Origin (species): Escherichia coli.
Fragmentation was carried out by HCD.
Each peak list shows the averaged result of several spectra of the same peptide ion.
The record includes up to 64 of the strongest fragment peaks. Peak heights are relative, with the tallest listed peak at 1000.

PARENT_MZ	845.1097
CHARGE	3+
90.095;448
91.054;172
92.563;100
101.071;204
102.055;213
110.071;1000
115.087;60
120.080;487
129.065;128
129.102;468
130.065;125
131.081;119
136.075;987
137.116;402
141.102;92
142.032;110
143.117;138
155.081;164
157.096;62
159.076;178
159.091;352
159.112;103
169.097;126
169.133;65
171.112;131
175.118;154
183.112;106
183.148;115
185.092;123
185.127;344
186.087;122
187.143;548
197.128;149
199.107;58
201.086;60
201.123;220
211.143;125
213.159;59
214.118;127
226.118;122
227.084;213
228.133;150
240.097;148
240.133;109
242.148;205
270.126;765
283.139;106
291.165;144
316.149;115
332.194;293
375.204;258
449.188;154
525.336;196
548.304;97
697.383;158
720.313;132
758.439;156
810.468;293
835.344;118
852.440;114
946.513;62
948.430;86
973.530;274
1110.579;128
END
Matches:
- AAVEQATIN[Deamidated]LQYANVTSPITGVSGK - 45%
- AAVEQATINLQYAN[Deamidated]VTSPITGVSGK - 40%
Source protein: Multidrug resistance protein MdtE (mdtE, P37636)
What each peak is for the first candidate: 101.071 = imm. Q; 102.055 = imm. E; 115.087 = a2+; 129.102 = y1-H2O+; 136.075 = imm. Y; 242.148 = b3+; 291.165 = y3+; 548.304 = y6+; 697.383 = y14++; 758.439 = y8+; 946.513 = y10+; 973.530 = y19-H2O++